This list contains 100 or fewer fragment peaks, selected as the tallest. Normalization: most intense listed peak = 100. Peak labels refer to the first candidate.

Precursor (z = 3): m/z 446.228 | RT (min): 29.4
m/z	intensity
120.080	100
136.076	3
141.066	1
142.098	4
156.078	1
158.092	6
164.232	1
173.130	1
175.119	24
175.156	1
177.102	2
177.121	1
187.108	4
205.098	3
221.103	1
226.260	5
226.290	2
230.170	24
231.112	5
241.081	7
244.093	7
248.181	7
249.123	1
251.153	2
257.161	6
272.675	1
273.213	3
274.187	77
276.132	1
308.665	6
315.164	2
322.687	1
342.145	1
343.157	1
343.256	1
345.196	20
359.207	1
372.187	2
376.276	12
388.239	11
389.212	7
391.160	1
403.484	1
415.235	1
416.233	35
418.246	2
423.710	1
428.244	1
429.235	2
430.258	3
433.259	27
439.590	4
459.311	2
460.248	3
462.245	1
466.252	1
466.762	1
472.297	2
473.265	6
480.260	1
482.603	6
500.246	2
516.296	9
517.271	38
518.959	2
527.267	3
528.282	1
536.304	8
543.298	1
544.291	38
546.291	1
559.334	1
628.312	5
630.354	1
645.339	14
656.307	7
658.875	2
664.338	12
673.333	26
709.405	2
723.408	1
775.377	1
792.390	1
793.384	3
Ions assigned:
175.119  y1 +R
274.187  y2 +V
389.212  y3 +D
460.248  y4 +A
517.271  y5 +G
664.338  y6 +F
793.384  y7 +E
345.196  b1 +(+229.16)-D
416.233  b2 +A
544.291  b3 +Q
673.333  b4 +E
158.092  y1-NH3
257.161  y2-NH3
372.187  y3-NH3
500.246  y5-NH3
775.377  y7-H2O
527.267  b3-NH3
656.307  b4-NH3
388.239  a2
516.296  a3
645.339  a4
177.102  int. FG-CO
205.098  int. FG
244.093  int. GAD
276.132  int. FGA
343.157  int. GADV
391.160  int. FGAD
120.080  immonium F
230.170  tag ion
Candidate: (+229.16)-DAQEFGADVR
Chance of being right: 99%
Modified residues: a TMT 6/10/11-plex tag on the N-terminus | Chemical formula: C54[13C]4H90N15[15N]O20 | Monoisotopic mass: 1335.6622 Da | Cleavages seen: 9 of 9 | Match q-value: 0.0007 | Source protein: Bromodomain-containing protein 4 (BRD4, O60885) | Taxon: Homo sapiens | Observed mass: 1335.662 Da | Order not fixed by the main ion series: none

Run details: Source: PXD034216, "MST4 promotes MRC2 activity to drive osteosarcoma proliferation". The sample was obtained from Homo sapiens. Sample details: strain: SaOS-2; material: osteosarcoma cells; tmt mix: MST4 overexpression and empty vector control, three replicates each. The peptides come from proteins digested with trypsin. The instrument was Orbitrap Fusion, and the fragmentation method was HCD.